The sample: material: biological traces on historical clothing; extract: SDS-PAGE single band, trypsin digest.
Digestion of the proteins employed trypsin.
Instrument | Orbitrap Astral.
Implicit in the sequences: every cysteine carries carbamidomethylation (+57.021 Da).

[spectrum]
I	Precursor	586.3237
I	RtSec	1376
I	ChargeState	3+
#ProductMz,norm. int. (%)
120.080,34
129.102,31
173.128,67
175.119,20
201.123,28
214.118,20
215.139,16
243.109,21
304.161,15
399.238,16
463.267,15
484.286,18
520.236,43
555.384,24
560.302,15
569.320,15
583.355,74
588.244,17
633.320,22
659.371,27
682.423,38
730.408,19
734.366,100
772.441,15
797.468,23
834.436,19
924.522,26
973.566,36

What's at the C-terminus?
That is arginine (R).

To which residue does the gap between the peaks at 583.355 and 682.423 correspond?
Gap of 99.068 observed, consistent with residue mass 99.068 for valine (V).

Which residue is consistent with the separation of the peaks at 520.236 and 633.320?
The distance between the peaks is 113.084, which fits the residue mass of leucine or isoleucine (L/I), 113.084.

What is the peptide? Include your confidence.
RLDVVVNQVTISEER
Estimated probability: 99%

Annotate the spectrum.
173.128: internal VT-CO | 175.119: y1 | 201.123: internal VT | 214.118: internal VN | 215.139: internal TI | 243.109: internal NQ | 304.161: y2 | 484.286: b4 | 520.236: y4 | 583.355: b5 | 633.320: y5 | 682.423: b6 | 734.366: y6 | 924.522: b8

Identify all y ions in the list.
y1, y2, y4, y5 and y6.

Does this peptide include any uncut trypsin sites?
1, after R1.

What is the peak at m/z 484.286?
The peak at m/z 484.286 comes from b4, that is, the first 4 residues (RLDV), charge 1+.